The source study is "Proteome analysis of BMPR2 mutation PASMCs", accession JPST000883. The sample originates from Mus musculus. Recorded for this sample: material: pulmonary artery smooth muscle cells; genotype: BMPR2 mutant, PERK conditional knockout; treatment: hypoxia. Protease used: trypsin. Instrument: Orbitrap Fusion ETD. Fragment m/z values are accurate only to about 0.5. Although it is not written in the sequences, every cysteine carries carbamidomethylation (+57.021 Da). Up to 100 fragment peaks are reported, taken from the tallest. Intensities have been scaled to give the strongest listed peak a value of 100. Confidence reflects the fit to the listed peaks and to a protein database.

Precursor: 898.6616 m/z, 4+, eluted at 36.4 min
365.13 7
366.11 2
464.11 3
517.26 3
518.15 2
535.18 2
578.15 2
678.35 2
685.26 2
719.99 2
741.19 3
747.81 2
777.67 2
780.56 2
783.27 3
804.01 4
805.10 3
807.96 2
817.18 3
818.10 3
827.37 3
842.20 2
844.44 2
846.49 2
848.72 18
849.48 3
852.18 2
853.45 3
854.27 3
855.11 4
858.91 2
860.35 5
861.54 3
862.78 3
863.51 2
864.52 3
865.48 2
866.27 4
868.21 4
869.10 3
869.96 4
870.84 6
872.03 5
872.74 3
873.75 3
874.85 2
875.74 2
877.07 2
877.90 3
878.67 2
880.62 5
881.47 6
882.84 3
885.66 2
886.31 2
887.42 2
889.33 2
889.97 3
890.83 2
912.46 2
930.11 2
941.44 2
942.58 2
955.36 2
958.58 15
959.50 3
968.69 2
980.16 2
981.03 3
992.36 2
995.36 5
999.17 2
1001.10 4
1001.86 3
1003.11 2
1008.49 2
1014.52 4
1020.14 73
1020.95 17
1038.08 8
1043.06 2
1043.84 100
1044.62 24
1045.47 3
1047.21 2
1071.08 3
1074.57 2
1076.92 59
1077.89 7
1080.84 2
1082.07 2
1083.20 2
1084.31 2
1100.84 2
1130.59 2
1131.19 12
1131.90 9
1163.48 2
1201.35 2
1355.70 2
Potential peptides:
- NSYVAGQYDDAASYKHLNSHMNALHQGMQANR, probability 99%
Mods: none; Formula: C151H227N49O50S2; Monoisotopic mass: 3590.6168 Da; Explained intensity: 48%; Bond coverage: 6 of 31
Ions assigned: 1043.84 = y(18)(2+) or y(28)(3+) | 1020.14 = y(27)(3+) | 1076.92 = y(29)(3+) | 958.58 = y(25)(3+) | 1131.19 = y(30)(3+) | 365.13 = b(3) | 517.26 = b(5)-18 | 464.11 = b(4) | 980.16 = y(17)(2+) | 366.11 = b(3) isotope